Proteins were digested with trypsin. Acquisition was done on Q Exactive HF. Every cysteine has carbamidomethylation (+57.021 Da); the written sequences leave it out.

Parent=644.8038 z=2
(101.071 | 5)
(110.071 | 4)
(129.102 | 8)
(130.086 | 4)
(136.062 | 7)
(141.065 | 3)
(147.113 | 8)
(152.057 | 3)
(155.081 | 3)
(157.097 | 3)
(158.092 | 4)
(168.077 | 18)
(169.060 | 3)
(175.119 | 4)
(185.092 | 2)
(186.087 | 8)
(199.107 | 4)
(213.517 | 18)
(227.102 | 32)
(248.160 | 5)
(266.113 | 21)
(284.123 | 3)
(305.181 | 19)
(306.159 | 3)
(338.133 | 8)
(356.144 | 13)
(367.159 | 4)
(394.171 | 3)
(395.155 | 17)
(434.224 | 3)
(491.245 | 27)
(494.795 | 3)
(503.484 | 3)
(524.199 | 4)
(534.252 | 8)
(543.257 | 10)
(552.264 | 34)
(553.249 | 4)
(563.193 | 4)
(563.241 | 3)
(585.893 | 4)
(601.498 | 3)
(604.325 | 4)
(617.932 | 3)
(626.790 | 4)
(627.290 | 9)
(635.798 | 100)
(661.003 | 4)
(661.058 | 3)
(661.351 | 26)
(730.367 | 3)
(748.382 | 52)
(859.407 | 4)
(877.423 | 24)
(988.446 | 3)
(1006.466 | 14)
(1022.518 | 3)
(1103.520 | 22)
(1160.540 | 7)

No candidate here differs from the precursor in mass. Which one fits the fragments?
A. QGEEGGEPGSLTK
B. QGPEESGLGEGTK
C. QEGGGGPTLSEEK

(B)
Ion matches (b and y): 6 for A, 14 for B and 2 for C.

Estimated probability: 99%
Fragment ions: 147.113 = y1; 248.160 = y2; 305.181 = y3; 434.224 = y4; 491.245 = y5; 604.325 = y6; 661.351 = y7; 748.382 = y8; 877.423 = y9; 1006.466 = y10; 1103.520 = y11; 552.264 = y11^2+; 1160.540 = y12; 186.087 = b2; 129.102 = y1-H2O; 130.086 = y1-NH3; 730.367 = y8-H2O; 859.407 = y9-H2O; 543.257 = y11-H2O^2+; 168.077 = b2-H2O; 169.060 = b2-NH3; 266.113 = b3-NH3; 394.171 = b4-H2O; 395.155 = b4-NH3; 524.199 = b5-NH3; 101.071 = a1; 158.092 = a2; 635.798 = prec-H2O^2+; 155.081 = internal GP; 199.107 = internal PE-CO; 227.102 = internal PE; 284.123 = internal GPE; 338.133 = internal PEE-H2O; 356.144 = internal PEE